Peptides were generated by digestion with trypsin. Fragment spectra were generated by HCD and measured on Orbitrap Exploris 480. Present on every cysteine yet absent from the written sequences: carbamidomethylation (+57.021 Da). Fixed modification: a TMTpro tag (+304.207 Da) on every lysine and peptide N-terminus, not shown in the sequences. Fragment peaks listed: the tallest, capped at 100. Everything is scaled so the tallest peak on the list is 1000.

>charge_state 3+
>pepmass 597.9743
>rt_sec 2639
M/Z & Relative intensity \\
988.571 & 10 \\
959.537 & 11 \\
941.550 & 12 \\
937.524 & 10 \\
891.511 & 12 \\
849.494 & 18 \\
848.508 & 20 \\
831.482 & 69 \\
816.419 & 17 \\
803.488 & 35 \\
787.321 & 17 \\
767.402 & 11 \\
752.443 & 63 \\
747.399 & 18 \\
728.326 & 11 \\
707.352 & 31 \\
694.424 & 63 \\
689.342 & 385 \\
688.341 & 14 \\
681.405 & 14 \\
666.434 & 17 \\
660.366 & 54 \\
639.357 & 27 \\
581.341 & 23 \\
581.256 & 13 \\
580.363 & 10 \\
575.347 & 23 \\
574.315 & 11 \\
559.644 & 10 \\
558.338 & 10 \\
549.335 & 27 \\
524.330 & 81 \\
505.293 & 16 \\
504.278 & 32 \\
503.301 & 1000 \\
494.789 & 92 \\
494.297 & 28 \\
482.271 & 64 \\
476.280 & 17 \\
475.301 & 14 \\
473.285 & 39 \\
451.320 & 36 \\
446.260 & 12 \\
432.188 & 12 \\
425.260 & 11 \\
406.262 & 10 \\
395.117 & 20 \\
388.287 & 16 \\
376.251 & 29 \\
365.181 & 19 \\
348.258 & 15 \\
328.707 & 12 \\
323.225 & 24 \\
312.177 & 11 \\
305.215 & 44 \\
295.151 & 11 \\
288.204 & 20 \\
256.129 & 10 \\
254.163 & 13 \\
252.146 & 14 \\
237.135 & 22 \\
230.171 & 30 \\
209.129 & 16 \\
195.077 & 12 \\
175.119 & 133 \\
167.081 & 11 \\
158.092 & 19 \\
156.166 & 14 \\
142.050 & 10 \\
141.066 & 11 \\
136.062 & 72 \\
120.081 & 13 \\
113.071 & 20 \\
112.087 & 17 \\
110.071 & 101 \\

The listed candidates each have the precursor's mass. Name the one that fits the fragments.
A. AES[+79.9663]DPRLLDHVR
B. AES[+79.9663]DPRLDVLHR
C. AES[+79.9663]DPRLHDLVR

Final answer: B, AES[+79.9663]DPRLDVLHR.

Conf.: 99%
Ions assigned:
  110.071 imm H
  112.087 imm R-NH3
  158.092 y1-NH3
  175.119 y1
  254.163 internal PR
  295.151 y2-NH3
  305.215 whole tag
  312.177 y2
  348.258 a1
  376.251 b1
  425.260 y3
  446.260 y7-NH3^2+
  482.271 internal DPRL
  494.297 y8-H2O^2+
  494.789 y8-NH3^2+
  503.301 y8^2+
  505.293 b2
  524.330 y4
  574.315 b3-H3PO4
  581.341 internal PRLDV
  639.357 y5
  689.342 b4-H3PO4
  694.424 internal PRLDVL
  752.443 y6
  787.321 b4
  891.511 y7-NH3
  988.571 y8-NH3